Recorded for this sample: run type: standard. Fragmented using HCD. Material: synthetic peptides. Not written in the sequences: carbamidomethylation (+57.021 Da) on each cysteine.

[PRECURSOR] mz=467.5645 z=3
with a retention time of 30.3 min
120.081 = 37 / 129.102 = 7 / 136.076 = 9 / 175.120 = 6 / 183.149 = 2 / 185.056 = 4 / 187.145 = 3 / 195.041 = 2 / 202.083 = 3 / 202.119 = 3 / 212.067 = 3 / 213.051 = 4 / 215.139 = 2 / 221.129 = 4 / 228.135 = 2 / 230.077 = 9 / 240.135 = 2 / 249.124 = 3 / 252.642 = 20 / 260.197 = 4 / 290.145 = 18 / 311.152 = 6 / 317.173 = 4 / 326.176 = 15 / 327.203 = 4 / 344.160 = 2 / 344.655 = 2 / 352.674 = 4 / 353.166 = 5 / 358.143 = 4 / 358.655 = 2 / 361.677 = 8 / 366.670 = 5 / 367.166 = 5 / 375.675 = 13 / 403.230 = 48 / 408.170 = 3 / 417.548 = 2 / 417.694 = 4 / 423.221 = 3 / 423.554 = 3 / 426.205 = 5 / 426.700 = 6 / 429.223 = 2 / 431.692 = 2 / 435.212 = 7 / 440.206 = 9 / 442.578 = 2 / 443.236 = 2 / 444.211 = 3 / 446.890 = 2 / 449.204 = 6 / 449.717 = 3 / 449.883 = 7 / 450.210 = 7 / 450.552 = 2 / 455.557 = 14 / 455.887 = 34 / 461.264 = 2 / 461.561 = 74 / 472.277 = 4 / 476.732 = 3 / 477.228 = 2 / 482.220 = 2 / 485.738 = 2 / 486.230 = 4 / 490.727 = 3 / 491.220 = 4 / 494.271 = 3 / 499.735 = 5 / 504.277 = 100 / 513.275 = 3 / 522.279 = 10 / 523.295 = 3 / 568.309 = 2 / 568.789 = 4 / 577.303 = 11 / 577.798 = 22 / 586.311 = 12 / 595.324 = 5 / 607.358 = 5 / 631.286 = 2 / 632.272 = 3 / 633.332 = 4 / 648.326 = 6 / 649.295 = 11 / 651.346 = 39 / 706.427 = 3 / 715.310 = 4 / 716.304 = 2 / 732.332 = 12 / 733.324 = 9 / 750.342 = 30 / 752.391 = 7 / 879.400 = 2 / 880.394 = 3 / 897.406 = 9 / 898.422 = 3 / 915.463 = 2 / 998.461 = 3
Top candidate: DNQKYTFTIDR - near certain
PTMs: none | Formula: C61H93N17O21 | Precursor mass error: -1.1 ppm | Backbone bonds with an ion: 10 of 10 | Precursor neutral mass: 1399.672 Da | Order not shown by the fragments: none
Fragment assignments:
- 120.081: imm(F)
- 136.076: imm(Y)
- 175.120: y1
- 187.145: internal TI-CO
- 202.083: a2
- 202.119: y3(2+)
- 212.067: b2-H2O
- 213.051: b2-NH3
- 215.139: internal TI
- 221.129: internal TF-CO
- 230.077: b2
- 249.124: internal TF
- 252.642: y4(2+)
- 290.145: y2
- 317.173: y5-H2O(2+)
- 326.176: y5(2+)
- 358.143: b3
- 366.670: b6-H2O(2+)
- 367.166: b6-NH3(2+)
- 375.675: b6(2+)
- 403.230: y3
- 429.223: y10(3+)
- 440.206: b7-H2O(2+)
- 449.204: b7(2+)
- 449.717: y7-NH3(2+)
- 461.561: p-H2O(3+)
- 486.230: b4
- 490.727: b8-H2O(2+)
- 491.220: b8-NH3(2+)
- 499.735: b8(2+)
- 504.277: y4
- 513.275: y8-H2O(2+)
- 522.279: y8(2+)
- 577.303: y9-H2O(2+)
- 577.798: y9-NH3(2+)
- 586.311: y9(2+)
- 631.286: b5-H2O
- 632.272: b5-NH3
- 633.332: y5-H2O
- 649.295: b5
- 651.346: y5
- 732.332: b6-H2O
- 733.324: b6-NH3
- 750.342: b6
- 752.391: y6
- 879.400: b7-H2O
- 880.394: b7-NH3
- 897.406: b7
- 898.422: y7-NH3
- 915.463: y7
- 998.461: b8